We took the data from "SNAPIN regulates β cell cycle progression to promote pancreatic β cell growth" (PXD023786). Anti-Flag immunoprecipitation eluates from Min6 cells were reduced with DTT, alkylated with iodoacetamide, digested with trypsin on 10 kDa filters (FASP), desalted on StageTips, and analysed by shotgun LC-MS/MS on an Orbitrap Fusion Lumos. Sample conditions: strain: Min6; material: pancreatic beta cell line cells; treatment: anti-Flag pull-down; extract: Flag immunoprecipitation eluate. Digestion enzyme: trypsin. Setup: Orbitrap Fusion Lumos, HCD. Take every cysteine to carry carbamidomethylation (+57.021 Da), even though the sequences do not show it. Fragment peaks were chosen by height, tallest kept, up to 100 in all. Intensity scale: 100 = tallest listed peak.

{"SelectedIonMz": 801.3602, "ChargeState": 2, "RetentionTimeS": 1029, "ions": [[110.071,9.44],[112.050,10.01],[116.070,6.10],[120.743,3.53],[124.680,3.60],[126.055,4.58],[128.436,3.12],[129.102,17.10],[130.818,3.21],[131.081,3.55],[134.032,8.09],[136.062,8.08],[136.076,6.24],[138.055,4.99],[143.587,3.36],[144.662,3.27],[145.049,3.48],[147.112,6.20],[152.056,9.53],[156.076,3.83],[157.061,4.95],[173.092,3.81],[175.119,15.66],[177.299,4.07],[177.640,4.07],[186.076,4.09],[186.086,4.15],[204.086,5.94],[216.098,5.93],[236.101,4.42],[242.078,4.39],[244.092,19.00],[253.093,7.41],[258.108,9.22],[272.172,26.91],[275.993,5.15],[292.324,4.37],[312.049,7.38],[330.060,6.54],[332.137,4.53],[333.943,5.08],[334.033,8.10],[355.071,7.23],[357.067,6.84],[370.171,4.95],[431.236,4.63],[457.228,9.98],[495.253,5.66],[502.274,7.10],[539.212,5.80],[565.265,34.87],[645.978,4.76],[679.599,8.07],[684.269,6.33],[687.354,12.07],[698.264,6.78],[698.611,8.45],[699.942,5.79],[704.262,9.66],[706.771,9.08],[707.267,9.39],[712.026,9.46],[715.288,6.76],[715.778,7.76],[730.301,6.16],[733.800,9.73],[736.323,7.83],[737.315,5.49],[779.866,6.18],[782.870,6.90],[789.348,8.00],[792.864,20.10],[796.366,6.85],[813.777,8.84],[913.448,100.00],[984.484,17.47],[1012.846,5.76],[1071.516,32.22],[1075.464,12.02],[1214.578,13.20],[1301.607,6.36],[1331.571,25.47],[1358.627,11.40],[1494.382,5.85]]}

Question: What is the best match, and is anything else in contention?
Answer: NEGSE(+14.02)SAPEGQAQQR
Certainty: 0.90

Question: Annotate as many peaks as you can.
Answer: 175.119: y1 | 431.236: y3 | 502.274: y4 | 687.354: y6 | 913.448: y8 | 457.228: y8^2+ | 984.484: y9 | 1071.516: y10 | 1214.578: y11 | 1301.607: y12 | 1358.627: y13 | 244.092: b2 | 216.098: a2

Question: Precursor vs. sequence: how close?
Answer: Referenced to the computed m/z of 801.3611, the error is -1.2 ppm.